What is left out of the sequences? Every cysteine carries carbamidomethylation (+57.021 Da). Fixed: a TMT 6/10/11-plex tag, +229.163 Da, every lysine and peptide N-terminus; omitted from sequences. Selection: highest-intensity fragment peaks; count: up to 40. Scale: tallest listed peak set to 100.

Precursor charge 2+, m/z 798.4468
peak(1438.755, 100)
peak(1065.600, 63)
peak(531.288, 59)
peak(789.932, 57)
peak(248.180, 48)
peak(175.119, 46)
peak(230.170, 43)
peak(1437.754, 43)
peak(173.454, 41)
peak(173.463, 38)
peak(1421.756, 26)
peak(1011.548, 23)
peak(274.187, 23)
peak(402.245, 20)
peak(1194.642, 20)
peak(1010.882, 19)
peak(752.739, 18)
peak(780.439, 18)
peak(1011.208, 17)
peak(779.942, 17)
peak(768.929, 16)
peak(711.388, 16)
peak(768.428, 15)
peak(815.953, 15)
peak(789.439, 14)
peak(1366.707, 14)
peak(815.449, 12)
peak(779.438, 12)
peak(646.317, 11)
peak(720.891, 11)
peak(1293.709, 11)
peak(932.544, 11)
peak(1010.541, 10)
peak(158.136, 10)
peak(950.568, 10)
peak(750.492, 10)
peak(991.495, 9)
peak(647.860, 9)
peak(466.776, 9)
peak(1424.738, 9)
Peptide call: YKAEDEVQR (secure, 99%)
Chemical formula: C64[13C]8H116N16[15N]2O22
Theoretical neutral mass: 1594.8721 Da
Mass error: +4.4 ppm
Matched intensity: 42%
Cleavages seen: 6 of 8
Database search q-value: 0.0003
Order taken from the database: Y1-K2, A3-E4
Peak annotations: y1 (175.119), whole tag (230.170), y3 (402.245), y4 (531.288), y5 (646.317), b8++ (711.388), b2 (750.492), p-H2O++ (789.439), p-NH3++ (789.932), b4 (950.568), b5 (1065.600), b6 (1194.642), b7 (1293.709), b8 (1421.756)

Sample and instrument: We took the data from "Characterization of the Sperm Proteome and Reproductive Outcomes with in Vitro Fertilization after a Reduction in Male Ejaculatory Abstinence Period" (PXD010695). The sample was obtained from Homo sapiens. Sample conditions: material: sperm from semen; clinical group: normal. The digesting enzyme was trypsin. Spectra from Orbitrap Fusion, fragmentation method HCD.